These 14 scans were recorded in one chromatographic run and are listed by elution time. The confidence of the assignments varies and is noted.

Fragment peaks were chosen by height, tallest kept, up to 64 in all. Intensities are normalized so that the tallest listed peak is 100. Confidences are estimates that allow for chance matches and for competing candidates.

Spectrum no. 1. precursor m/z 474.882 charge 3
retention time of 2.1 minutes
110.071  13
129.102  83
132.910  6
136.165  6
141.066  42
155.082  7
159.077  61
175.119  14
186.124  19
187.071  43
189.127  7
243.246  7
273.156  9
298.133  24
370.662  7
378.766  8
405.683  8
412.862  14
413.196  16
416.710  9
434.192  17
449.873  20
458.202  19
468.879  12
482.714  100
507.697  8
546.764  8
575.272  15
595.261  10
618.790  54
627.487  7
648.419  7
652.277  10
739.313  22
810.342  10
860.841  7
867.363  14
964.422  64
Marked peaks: y1 +R = 175.119, y4 +N(-17.03)GE = 458.202, y5 +H = 595.261, y5++ = 298.133, y6 +G = 652.277, y7 +S = 739.313, y8 +A = 810.342, y8++ = 405.683, y9 +G = 867.363, y9++ = 434.192, y10 +P = 964.422, y10++ = 482.714, y11++ +K = 546.764, y12++ +G = 575.272, y13++ +S = 618.790, y13+++ = 412.862, b2 +GE = 187.071, a2 = 159.077, precursor-H2O+++ = 468.879, int PG = 155.082, int GK = 186.124, int SGK = 273.156, immonium H = 110.071, y13+++ isotope = 413.196
Ranking:
- GESGKPGASGHN(-17.03)GER [likely, 70%]

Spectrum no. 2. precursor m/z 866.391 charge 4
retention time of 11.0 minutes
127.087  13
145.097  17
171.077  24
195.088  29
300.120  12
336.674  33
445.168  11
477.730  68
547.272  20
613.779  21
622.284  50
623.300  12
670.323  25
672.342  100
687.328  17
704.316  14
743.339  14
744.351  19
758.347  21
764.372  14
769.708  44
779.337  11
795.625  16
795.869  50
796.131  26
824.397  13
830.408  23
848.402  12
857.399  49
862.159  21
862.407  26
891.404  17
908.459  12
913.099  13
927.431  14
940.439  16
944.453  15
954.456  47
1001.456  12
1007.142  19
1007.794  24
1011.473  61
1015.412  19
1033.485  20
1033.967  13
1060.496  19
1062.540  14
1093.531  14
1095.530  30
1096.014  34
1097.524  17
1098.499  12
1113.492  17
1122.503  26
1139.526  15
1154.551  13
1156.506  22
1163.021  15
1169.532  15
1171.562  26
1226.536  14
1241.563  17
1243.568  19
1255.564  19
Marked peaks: y7 = 687.328, y8 +G = 744.351, y9 +P(+15.99) = 857.399, y10 +P = 954.456, y10++ = 477.730, y11 +G = 1011.473, y12 +Q = 1139.526, y25++ = 1154.551, b5 = 445.168, b12 = 1098.499, b27++ = 1226.536, y12-NH3 = 1122.503, int GEP(+15.99) = 300.120
Ranking:
- GNSGEP(+15.99)GAP(+15.99)GNKGDTGAKGEP(+15.99)GP(+15.99)AGVQGPP(+15.99)GPAGEEGK [unlikely, 30%]

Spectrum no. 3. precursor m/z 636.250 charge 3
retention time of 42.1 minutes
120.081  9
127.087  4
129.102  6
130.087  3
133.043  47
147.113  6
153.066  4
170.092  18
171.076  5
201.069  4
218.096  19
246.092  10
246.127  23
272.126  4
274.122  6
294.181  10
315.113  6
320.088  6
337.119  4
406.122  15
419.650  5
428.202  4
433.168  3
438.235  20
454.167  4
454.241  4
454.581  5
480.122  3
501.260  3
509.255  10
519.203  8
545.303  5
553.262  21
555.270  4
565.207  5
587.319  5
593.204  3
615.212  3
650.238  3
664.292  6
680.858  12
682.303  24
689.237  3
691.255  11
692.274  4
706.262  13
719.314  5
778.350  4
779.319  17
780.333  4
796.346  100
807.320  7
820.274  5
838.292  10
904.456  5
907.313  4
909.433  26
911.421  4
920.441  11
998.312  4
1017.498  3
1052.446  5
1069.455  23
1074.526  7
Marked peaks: y1 +K = 147.113, y2 +F = 294.181, y4 +GS = 438.235, y5 +D = 553.262, y6 +E = 682.303, y7 +N = 796.346, y8 +I = 909.433, y9 +C(+57.02) = 1069.455, b2 +NM = 246.092, b3 +C(+57.02) = 406.122, b4 +L = 519.203, b6 +N(+0.98)G = 691.255, b7 +M(+15.99) = 838.292, b8 +C(+57.02) = 998.312, y1-H2O = 129.102, y1-NH3 = 130.087, y6-H2O = 664.292, y7-NH3 = 779.319, y9-NH3 = 1052.446, b7-H2O = 820.274, a2 = 218.096, int C(+57.02)L-CO = 246.127, int C(+57.02)L = 274.122, int N(+0.98)GM(+15.99) = 320.088, int N(+0.98)GM(+15.99)C(+57.02) = 480.122, immonium F = 120.081, immonium C(cam) = 133.043
Ranking:
- NMC(+57.02)LN(+0.98)GM(+15.99)C(+57.02)INEDGSFK [probable, 95%]

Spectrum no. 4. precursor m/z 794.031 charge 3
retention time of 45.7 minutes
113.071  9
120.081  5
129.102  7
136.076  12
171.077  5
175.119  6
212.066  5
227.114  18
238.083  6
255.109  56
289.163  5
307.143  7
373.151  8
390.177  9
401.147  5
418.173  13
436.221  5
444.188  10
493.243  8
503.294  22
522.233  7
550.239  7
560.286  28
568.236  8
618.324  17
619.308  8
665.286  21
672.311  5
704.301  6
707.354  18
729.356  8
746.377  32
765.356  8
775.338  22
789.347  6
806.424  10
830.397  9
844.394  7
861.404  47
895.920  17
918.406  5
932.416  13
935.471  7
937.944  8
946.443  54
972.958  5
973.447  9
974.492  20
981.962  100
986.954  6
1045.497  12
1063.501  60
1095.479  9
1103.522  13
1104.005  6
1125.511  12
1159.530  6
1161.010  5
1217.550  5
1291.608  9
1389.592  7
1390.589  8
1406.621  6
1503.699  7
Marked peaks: y1 +R = 175.119, y2 +N = 289.163, y4 +TI = 503.294, y5 +D = 618.324, y6 +Q = 746.377, y7 +D = 861.404, y8 +I = 974.492, y9 +E = 1103.522, y11 +ST = 1291.608, y13 +PD = 1503.699, y14++ +R = 830.397, y15++ +M = 895.920, y16++ +T = 946.443, y17++ +A = 981.962, y18++ +Y = 1063.501, b2 +(+26.02)-NN = 255.109, b3 +Y = 418.173, b12 = 1406.621, y6-NH3 = 729.356, y7-NH3 = 844.394, y16-NH3++ = 937.944, y17-H2O++ = 972.958, y17-NH3++ = 973.447, b2-NH3 = 238.083, b3-NH3 = 401.147, b12-NH3 = 1389.592, a1 = 113.071, a2 = 227.114, a3 = 390.177, immonium Y = 136.076, b12-NH3 isotope = 1390.589
Ranking:
- (+26.02)-NNYATMRPDSTEIDQDTINR [probable, 85%]

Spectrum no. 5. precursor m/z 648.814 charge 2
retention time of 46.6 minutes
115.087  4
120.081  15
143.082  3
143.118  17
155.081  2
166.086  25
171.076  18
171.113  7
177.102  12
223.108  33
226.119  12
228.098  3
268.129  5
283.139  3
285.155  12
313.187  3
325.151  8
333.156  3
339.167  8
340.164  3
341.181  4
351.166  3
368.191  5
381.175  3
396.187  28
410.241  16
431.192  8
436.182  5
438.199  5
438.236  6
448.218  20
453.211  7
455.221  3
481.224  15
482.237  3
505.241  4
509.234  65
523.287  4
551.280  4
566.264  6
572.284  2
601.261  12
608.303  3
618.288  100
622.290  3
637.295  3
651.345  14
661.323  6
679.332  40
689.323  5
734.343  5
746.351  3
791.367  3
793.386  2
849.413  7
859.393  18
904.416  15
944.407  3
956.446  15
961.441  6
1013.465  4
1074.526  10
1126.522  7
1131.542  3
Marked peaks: y1 +F = 166.086, y2 +G = 223.108, y3 +Q = 351.166, y6 +SGL = 608.303, b6 = 689.323, b10 = 1074.526, b11 +G = 1131.542, y3-H2O = 333.156, immonium F = 120.081
Ranking:
- KLTDAC(+57.02)SGLQGF [possible, 50%]

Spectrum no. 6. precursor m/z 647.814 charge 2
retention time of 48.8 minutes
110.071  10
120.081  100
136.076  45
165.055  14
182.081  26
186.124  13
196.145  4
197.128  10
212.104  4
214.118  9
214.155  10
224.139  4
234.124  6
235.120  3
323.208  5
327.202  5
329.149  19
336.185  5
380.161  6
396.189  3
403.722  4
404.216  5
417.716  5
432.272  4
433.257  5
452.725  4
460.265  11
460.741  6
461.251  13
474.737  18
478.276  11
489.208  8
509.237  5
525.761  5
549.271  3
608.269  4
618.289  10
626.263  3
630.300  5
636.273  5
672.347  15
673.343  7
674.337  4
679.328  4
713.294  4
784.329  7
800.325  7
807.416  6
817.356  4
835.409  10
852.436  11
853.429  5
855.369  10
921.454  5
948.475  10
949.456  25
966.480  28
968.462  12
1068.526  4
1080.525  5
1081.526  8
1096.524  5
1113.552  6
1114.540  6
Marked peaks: y1 +Y = 182.081, y2 +F = 329.149, y6 = 817.356, b4 = 478.276, b7 +PNY = 852.436, b8 +N = 966.480, b9 +F = 1113.552, y6-NH3 = 800.325, b2-H2O = 224.139, b3-H2O = 323.208, b4-H2O = 460.265, b4-NH3 = 461.251, b6-NH3 = 672.347, b6-H2O++ = 336.185, b7-NH3 = 835.409, b7-H2O++ = 417.716, b8-H2O = 948.475, b8-NH3 = 949.456, b8-H2O++ = 474.737, b9-NH3 = 1096.524, a2 = 214.155, int PN = 212.104, int HP = 235.120, int PNYN = 489.208, int PNYNF = 636.273, immonium H = 110.071, immonium F = 120.081, immonium Y = 136.076
Ranking:
- QIVHPNYNFY [likely, 80%]

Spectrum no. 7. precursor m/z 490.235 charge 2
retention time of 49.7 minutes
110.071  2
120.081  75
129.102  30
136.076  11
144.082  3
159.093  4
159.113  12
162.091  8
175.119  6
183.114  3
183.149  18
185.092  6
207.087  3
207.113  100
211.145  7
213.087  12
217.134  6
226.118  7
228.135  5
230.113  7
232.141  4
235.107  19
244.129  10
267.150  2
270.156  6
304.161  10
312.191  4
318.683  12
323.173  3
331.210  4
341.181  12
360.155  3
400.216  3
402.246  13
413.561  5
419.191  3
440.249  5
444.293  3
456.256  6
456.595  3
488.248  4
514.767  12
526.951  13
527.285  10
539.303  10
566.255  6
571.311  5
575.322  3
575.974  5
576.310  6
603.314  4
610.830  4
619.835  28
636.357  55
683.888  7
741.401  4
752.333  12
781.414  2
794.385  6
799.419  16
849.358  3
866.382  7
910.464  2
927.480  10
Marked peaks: y1 +R = 175.119, y2 +E = 304.161, y3 +D = 419.191, y4 +F = 566.255, y5 +W = 752.333, y6 +N = 866.382, b2 +LN = 228.135, y6-NH3 = 849.358, immonium F = 120.081, immonium W = 159.093
Ranking:
- LNWFDER [probable, 90%]

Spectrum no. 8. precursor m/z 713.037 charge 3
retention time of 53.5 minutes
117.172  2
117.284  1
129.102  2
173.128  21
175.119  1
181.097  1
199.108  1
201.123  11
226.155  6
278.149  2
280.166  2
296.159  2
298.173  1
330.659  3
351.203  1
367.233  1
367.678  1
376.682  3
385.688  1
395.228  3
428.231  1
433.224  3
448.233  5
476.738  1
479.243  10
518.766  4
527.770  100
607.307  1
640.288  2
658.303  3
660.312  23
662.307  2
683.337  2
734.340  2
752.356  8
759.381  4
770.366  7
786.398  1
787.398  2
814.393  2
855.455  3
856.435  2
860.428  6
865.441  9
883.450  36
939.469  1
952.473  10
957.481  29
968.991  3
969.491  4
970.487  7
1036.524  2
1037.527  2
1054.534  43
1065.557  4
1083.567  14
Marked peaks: y1 +R = 175.119, y3 +C(+57.02)L = 448.233, y5 +PD = 660.312, y5++ = 330.659, y6 +V = 759.381, y7 +T = 860.428, y8 +P = 957.481, y8++ = 479.243, y9 +P = 1054.534, y9++ = 527.770, y18++ = 968.991, b2 +TV = 201.123, b3 +P = 298.173, b9 = 883.450, b10 +S = 970.487, b11 +L = 1083.567, y8-H2O = 939.469, y9-H2O = 1036.524, y9-H2O++ = 518.766, b3-H2O = 280.166, b9-H2O = 865.441, b9-H2O++ = 433.224, b10-H2O = 952.473, b10-H2O++ = 476.738, b11-H2O = 1065.557, a2 = 173.128, a9 = 855.455, int PT-H2O = 181.097, int PT = 199.108, int PK = 226.155, int PPT-H2O = 278.149, int PPT = 296.159, int SLPP = 395.228, int PPTVPD = 607.307, y18++ isotope = 969.491, y9-H2O isotope = 1037.527
Ranking:
- TVPKPGDTSSLPPTVPDC(+57.02)LR [confident, 99%]

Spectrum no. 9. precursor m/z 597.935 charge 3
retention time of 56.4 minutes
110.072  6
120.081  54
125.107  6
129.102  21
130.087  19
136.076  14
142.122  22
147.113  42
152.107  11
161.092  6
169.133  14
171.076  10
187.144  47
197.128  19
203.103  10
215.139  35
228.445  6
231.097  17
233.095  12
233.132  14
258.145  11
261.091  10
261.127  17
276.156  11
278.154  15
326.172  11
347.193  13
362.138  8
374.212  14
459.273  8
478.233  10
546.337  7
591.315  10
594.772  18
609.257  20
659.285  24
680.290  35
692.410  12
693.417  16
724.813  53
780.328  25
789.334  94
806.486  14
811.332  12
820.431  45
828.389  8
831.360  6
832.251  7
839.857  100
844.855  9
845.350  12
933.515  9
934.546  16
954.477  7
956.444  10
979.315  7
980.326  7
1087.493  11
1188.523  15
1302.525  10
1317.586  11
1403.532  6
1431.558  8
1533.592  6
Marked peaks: none
Ranking: not identified

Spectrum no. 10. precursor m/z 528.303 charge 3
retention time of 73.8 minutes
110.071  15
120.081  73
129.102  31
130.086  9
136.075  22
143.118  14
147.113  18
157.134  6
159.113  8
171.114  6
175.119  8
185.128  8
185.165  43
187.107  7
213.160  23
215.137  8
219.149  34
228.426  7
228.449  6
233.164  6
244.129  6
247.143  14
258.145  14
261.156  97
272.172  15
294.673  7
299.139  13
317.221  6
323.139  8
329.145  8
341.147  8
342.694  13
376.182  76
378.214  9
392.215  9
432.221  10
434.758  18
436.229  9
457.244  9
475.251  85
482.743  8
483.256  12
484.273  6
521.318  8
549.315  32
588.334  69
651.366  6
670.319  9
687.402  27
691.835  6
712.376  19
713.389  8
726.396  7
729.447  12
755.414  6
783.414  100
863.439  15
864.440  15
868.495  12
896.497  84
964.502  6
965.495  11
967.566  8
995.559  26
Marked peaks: y1 +K = 147.113, y2 +N = 261.156, y3 +N(+0.98) = 376.182, y4 +V = 475.251, y5 +L = 588.334, y5++ = 294.673, y6 +V = 687.402, b2 +GL = 171.114, b4 +QH = 436.229, b5 +L = 549.315, b6 +Y = 712.376, b7 +A = 783.414, b7++ = 392.215, b8 +L = 896.497, b9 +V = 995.559, y1-H2O = 129.102, y1-NH3 = 130.086, y2-NH3 = 244.129, a2 = 143.118, a5 = 521.318, a7 = 755.414, a9 = 967.566, int AL-CO = 157.134, int AL = 185.128, int LV-CO = 185.165, int LV = 213.160, int VN(+0.98)N = 329.145, immonium H = 110.071, immonium Y = 136.075
Ranking:
- GLQHLYALVLVN(+0.98)NK [confident, 98%]

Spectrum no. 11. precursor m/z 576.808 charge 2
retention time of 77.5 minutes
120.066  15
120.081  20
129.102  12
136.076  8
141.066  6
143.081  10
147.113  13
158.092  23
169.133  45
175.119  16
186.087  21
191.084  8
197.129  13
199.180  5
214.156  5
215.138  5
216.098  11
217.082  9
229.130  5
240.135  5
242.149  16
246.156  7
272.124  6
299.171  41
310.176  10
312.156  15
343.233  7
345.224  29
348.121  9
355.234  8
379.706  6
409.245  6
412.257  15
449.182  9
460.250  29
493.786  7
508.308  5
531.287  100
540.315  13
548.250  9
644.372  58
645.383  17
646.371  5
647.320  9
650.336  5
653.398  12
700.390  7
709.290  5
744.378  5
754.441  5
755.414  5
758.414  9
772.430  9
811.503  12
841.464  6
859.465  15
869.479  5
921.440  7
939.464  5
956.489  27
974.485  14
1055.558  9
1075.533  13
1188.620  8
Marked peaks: y1 +K = 147.113, y2 +Y = 310.176, y3 +V = 409.245, y6 +WFV = 841.464, y7 +D = 956.489, y8 +V = 1055.558, b2 +PV = 197.129, b3 +D = 312.156, b6 +WFV = 744.378, y1-H2O = 129.102, y7-NH3 = 939.464, a2 = 169.133, int DWF = 449.182, int VDWF = 548.250, immonium F = 120.081, immonium Y = 136.076
Ranking:
- PVDWFVVYK [confident, 99%]

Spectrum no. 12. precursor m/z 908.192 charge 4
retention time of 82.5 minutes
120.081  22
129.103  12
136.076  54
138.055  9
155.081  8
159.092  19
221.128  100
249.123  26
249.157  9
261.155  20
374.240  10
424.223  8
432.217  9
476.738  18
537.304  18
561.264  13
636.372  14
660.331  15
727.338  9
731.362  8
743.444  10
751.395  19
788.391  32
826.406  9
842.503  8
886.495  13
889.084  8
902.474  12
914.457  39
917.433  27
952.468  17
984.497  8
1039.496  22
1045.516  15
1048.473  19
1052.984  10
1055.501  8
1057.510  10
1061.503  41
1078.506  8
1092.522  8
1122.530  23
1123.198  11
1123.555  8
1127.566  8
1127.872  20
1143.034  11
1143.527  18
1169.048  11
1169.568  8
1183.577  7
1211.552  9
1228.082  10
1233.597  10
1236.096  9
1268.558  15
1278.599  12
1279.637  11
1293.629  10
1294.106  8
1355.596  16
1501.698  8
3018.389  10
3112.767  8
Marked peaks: y2 +NK = 261.155, y3 +L = 374.240, y4 +Y = 537.304, y5 +V = 636.372, y6 +D = 751.395, y7 +Y = 914.457, y8 +M = 1045.516, y12 = 1501.698, y18++ = 1061.503, y19++ +Y = 1143.034, y21++ +GL = 1228.082, y22++ +T = 1278.599, y29+++ = 1127.566, b2 +TF = 249.123, b29+++ = 1123.555, y1-H2O = 129.103, y18-NH3++ = 1052.984, b21-H2O++ = 1169.568, a2 = 221.128, immonium F = 120.081, immonium Y = 136.076, y19++ isotope = 1143.527
Ranking:
- TFPNHYTIVTGLYPESHGIIDNNMYDVYLNK via the M+1 peak [likely, 70%]
- TFPN(+0.98)HYTIVTGLYPESHGIIDNNMYDVYLNK [unlikely, 15%]
A deamidated peptide is hard to tell from a heavier isotope of the unmodified one.

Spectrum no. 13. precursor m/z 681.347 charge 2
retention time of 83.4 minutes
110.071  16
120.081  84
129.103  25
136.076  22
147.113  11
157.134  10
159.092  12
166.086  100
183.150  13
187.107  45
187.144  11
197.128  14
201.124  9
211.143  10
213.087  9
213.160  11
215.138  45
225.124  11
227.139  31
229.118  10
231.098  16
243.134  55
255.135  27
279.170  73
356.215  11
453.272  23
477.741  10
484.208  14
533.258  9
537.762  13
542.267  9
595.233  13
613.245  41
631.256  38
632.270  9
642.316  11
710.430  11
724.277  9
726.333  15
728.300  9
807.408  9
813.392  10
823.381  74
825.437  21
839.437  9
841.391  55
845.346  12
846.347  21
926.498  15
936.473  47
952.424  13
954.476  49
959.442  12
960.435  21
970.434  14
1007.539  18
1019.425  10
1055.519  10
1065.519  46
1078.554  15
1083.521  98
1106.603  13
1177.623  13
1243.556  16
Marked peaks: y1 +F = 166.086, y2 +L = 279.170, b5 = 631.256, b7 +PL = 841.391, b8 +I = 954.476, b8++ = 477.741, b9 +E = 1083.521, b9++ = 542.267, b4-H2O = 484.208, b5-H2O = 613.245, b7-H2O = 823.381, b8-H2O = 936.473, b9-H2O++ = 533.258, a2 = 231.098, a7 = 813.392, a9 = 1055.519, int PL-CO = 183.150, int PL = 211.143, int IE-CO = 215.138, int IE-H2O = 225.124, int IE = 243.134, int LIE = 356.215, int EPLI = 453.272, immonium F = 120.081
Ranking:
- EEDKEPLIELF [confident, 99%]

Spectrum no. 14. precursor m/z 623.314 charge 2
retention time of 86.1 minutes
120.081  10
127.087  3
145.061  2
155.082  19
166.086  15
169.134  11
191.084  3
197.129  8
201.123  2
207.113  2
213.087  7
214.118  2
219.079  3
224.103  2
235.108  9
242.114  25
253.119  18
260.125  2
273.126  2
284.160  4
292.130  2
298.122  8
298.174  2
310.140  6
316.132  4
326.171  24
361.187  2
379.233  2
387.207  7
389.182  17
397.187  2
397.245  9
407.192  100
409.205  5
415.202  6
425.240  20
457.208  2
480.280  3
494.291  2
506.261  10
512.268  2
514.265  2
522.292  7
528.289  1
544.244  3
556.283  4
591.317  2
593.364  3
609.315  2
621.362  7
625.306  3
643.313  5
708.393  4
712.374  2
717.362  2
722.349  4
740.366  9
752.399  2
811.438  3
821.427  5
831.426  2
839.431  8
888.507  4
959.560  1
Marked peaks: y1 +F = 166.086, y2 +S = 253.119, y3 +G = 310.140, y4 +P = 407.192, y5 +V = 506.261, y8 +PDL = 831.426, b2 +MS = 219.079, b3 +P = 316.132, b4 +V = 415.202, b7 +PDL = 740.366, b8 +V = 839.431, y2-H2O = 235.108, y3-H2O = 292.130, y4-H2O = 389.182, b3-H2O = 298.122, b4-H2O = 397.187, b7-H2O = 722.349, b8-H2O = 821.427, a2 = 191.084, a4 = 387.207, a7 = 712.374, a8 = 811.438, int PG-CO = 127.087, int GS = 145.061, int PG = 155.082, int PV-CO = 169.134, int PV = 197.129, int PD = 213.087, int PGS-H2O = 224.103, int PGS = 242.114, int SPV = 284.160, int PDL = 326.171, int VPDL = 425.240, int PVPDL = 522.292, int PVPDLV = 621.362, immonium F = 120.081
Ranking:
- MSPVPDLVPGSF [confident, 99%]

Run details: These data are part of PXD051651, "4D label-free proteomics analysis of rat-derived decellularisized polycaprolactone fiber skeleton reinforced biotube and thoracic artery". Origin (species): Rattus norvegicus. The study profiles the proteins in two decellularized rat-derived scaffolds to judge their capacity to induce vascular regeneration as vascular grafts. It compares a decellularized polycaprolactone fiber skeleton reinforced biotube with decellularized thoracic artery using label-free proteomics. The sample: material: decellularized polycaprolactone fiber reinforced biotube. Digested with trypsin. Mass spectrometer: Orbitrap Fusion. Fragmentation method: HCD.